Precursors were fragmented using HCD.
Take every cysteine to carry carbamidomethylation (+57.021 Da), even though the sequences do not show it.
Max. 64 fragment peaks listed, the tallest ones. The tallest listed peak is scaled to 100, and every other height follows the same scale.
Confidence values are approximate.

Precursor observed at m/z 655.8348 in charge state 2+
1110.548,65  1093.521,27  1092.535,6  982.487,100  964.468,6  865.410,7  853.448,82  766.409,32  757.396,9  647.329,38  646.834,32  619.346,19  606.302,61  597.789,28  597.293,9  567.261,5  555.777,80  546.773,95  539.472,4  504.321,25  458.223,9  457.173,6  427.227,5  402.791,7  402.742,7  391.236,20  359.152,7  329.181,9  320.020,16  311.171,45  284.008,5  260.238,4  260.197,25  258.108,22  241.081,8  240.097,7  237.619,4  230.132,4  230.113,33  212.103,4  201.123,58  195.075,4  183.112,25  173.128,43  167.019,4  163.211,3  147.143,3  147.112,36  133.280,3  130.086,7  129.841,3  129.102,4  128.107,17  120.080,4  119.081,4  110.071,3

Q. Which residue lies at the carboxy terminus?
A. Lysine [K].

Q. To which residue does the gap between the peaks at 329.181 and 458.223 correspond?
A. Subtraction gives 129.042, which matches the residue mass of glutamate (E) (129.043).

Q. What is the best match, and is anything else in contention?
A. VTQESFDLMIK
Confidence: 0.99
Next best: none

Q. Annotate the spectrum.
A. {"y1": 147.112, "y2": 260.197, "y3": 391.236, "y4": 504.321, "y5": 619.346, "y6": 766.409, "y7": 853.448, "y7²⁺": 427.227, "y8": 982.487, "y9": 1110.548, "y9²⁺": 555.777, "y10²⁺": 606.302, "b2": 201.123, "b3": 329.181, "b4": 458.223, "y1-H2O": 129.102, "y1-NH3": 130.086, "y9-H2O": 1092.535, "y9-NH3": 1093.521, "y9-H2O²⁺": 546.773, "y10-H2O²⁺": 597.293, "y10-NH3²⁺": 597.789, "b2-H2O": 183.112, "b3-H2O": 311.171, "a2": 173.128, "prec-H2O²⁺": 646.834, "internal-TQ-H2O": 212.103, "internal-TQ": 230.113, "internal-QE-H2O": 240.097, "internal-QE": 258.108, "internal-TQE": 359.152, "immonium F": 120.080}

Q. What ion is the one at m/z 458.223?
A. The peak at m/z 458.223 comes from b4, that is, the first 4 residues (VTQE), charge 1+.